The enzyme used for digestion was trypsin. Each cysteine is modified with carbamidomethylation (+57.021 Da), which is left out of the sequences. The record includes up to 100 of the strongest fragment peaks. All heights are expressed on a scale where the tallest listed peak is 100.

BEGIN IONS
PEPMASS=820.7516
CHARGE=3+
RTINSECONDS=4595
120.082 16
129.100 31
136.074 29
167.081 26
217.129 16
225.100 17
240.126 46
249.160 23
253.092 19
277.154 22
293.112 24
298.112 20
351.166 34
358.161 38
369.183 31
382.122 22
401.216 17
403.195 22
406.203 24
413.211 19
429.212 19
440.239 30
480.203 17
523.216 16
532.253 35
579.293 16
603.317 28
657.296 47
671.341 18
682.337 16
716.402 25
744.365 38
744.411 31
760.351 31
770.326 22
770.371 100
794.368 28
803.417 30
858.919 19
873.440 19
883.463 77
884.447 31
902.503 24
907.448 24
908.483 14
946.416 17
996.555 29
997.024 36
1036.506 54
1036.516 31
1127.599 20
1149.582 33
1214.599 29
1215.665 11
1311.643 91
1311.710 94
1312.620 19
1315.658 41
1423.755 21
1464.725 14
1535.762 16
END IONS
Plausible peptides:
#1 (pyro)-QKEVYIYELPSMLLLEDHEK - 99%
Chemical formula: C113H174N24O35S
Backbone bonds with an ion: 13 of 19
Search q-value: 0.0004
Residues the ladder does not order: Q1-E3, Y5-I6, E16-D17, H18-K20
Peak labels: y6 = 770.371; y11 = 1311.643; y7 = 883.463; b8 = 1036.506; y5 = 657.296; b11-H2O = 1315.658; int. LED = 358.161; y16^2 = 997.024; b3-H2O = 351.166; b9 = 1149.582; b3 = 369.183; b6 = 744.411; y8 = 996.555; immonium Y = 136.074; y10 = 1214.599; a6 = 716.402; b15^2 = 902.503; b7 = 907.448; y9 = 1127.599; y3 = 413.211; y14^2 = 858.919; y13-H2O = 1535.762; b12 = 1464.725